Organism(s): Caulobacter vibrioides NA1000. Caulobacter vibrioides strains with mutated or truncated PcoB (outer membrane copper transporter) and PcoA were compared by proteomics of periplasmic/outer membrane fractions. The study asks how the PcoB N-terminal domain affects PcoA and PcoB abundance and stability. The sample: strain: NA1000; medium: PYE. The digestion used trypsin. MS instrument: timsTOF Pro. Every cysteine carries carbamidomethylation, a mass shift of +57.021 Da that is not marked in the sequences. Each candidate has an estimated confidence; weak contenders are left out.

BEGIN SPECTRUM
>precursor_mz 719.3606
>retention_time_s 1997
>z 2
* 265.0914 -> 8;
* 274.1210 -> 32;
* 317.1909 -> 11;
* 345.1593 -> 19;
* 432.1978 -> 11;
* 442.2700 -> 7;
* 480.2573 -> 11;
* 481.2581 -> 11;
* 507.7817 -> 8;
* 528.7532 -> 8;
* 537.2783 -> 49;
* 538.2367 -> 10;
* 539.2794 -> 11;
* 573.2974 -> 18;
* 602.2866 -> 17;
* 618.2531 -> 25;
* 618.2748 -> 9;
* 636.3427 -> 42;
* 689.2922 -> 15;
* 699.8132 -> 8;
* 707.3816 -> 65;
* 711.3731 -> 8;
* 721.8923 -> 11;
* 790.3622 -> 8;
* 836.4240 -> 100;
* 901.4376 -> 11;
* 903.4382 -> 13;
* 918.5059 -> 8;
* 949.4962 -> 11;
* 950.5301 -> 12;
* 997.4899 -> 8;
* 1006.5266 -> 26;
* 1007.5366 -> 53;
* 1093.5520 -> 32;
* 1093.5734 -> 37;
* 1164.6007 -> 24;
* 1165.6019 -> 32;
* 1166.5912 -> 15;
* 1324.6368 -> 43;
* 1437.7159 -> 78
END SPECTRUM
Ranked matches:
  LCASGLEAVGYAAR [99%]
Mods: only the fixed ones; Formula: C61H100N18O20S; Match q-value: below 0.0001; Residues whose order the peaks leave open: A12-R14
Peaks accounted for:
m/z 274.1210: b2
m/z 317.1909: y3
m/z 345.1593: b3
m/z 432.1978: b4
m/z 480.2573: y4
m/z 537.2783: y5
m/z 602.2866: b6
m/z 636.3427: y6
m/z 707.3816: y7
m/z 836.4240: y8
m/z 901.4376: b9
m/z 949.4962: y9
m/z 1006.5266: y10
m/z 1093.5734: y11
m/z 1164.6007: y12
m/z 1165.6019: y12 13C
m/z 1324.6368: y13
m/z 1437.7159: precursor